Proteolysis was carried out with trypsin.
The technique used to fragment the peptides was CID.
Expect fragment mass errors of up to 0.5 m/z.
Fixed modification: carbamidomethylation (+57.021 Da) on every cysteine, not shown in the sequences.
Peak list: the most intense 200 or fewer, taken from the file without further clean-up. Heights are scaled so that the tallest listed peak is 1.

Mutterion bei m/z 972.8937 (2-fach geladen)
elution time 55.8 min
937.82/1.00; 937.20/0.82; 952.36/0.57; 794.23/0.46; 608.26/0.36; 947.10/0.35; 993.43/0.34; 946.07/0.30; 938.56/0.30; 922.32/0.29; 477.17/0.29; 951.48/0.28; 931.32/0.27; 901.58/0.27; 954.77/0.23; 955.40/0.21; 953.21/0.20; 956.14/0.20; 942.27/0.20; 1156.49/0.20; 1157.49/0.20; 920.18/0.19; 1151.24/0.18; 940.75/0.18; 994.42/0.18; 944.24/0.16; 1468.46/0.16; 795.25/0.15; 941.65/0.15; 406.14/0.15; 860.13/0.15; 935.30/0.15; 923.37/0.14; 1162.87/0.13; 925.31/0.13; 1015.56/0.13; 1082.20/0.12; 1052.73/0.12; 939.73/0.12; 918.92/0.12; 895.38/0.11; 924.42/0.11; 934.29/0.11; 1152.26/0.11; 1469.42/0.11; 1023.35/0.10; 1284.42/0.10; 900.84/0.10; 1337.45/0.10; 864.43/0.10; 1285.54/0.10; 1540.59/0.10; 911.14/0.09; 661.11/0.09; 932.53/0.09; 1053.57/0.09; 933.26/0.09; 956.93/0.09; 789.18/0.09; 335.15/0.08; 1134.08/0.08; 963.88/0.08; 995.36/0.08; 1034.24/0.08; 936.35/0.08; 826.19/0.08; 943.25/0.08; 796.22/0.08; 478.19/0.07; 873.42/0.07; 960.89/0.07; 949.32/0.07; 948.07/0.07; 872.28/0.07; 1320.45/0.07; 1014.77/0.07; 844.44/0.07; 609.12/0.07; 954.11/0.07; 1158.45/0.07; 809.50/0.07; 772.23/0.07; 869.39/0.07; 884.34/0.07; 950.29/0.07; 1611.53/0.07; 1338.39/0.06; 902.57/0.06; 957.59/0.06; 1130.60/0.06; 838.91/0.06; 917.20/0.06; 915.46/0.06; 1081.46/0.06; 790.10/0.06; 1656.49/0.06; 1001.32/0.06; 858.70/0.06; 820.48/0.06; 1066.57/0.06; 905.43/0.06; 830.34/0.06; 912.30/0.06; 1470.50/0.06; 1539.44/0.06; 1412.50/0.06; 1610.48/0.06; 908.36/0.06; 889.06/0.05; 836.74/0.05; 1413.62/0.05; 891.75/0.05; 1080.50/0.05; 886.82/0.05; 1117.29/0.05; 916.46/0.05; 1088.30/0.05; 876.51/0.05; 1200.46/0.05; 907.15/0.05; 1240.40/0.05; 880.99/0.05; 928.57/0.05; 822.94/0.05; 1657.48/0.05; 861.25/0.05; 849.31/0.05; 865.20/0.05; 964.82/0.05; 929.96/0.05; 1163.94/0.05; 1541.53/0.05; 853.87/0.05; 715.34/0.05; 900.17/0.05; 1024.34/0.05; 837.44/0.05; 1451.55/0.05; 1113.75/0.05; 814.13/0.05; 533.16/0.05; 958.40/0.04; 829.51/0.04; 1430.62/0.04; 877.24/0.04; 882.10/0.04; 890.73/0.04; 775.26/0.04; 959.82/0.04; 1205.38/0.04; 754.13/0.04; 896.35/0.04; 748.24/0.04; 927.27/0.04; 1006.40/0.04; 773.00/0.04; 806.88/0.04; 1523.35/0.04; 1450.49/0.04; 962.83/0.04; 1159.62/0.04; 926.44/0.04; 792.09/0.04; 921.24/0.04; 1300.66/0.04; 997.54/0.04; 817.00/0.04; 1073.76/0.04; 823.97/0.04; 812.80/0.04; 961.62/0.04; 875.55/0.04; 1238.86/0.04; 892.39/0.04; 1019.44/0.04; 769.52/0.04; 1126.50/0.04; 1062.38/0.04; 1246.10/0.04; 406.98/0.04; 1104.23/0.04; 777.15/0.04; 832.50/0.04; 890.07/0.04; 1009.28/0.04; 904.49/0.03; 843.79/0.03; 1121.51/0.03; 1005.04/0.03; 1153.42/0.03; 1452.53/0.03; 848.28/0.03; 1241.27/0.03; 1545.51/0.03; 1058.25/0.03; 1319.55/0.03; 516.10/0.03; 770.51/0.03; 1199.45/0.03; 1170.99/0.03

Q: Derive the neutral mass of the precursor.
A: 1943.773 Da, calculated as (m/z − 1.00728) × 2.

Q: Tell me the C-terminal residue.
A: It is arginine (R).

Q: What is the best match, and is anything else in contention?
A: CQDEQQYAQWMAACR - almost certain

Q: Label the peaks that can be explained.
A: 335.15 is y2+ | 406.14 is y3+ | 477.17 is y4+ | 608.26 is y5+ | 794.23 is y6+ | 922.32 is y7+ | 993.43 is y8+ | 1156.49 is y9+ | 1284.42 is y10+ | 1412.50 is y11+ | 533.16 is b4+ | 661.11 is b5+ | 789.18 is b6+ | 952.36 is b7+ | 1023.35 is b8+ | 1337.45 is b10+ | 1468.46 is b11+ | 516.10 is b4-NH3+ | 772.23 is b6-NH3+ | 934.29 is b7-H2O+ | 935.30 is b7-NH3+ | 1319.55 is b10-H2O+ | 1320.45 is b10-NH3+ | 1450.49 is b11-H2O+ | 1451.55 is b11-NH3+ | 963.88 is precursor-H2O++ | 406.98 is y3+ isotope | 478.19 is y4+ isotope | 609.12 is y5+ isotope | 795.25 is y6+ isotope | 923.37 is y7+ isotope | 936.35 is b7-NH3+ isotope | 953.21 is b7+ isotope | 994.42 is y8+ isotope | 1024.34 is b8+ isotope | 1285.54 is y10+ isotope | 1338.39 is b10+ isotope | 1413.62 is y11+ isotope | 1452.53 is b11-NH3+ isotope | 1469.42 is b11+ isotope

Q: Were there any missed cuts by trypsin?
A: No missed sites.

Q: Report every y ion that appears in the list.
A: y2, y3, y4, y5, y6, y7, y8, y9, y10 and y11.

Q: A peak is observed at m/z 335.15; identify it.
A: At m/z 335.15: y2+, corresponding to the last 2 residues (CR), charge 1+.

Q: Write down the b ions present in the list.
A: b4, b5, b6, b7, b8, b10 and b11.